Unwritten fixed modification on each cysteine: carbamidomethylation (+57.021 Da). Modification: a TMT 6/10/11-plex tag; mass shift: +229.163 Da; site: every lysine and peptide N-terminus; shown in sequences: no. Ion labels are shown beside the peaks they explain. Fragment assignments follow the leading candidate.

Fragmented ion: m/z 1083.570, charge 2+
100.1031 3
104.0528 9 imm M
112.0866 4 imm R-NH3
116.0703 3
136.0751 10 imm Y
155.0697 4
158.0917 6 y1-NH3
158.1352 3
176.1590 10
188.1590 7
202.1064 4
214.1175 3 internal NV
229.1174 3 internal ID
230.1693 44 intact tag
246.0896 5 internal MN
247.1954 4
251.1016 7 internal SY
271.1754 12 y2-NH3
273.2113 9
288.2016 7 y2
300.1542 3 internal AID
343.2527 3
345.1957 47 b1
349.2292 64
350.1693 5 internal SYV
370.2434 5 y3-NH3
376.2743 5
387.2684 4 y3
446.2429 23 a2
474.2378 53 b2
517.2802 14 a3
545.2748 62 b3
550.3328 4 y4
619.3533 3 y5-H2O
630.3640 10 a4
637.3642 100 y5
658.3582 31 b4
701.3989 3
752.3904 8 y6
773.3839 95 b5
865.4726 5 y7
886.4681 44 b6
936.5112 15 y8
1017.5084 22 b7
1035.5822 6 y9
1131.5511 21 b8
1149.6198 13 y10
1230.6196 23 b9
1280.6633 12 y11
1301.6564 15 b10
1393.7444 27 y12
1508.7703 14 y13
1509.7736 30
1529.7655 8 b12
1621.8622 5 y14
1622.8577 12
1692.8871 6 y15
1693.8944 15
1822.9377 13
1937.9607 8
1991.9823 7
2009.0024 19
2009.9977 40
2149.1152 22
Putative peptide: DEAIDLMNVALDSYVIR - confident
PTMs: only the fixed ones; Calculated mass: 2165.1241 Da; Intensity explained: 74%; Bond coverage: 15 of 16; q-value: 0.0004; Observed mass: 2165.125 Da; Order not shown by the fragments: I16-R17

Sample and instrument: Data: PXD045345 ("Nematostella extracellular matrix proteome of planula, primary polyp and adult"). Sample species: Nematostella vectensis. Recorded for this sample: material: decellularized mesoglea (extracellular matrix). Digestion of the proteins employed trypsin. The experiment used Q Exactive as its mass spectrometer.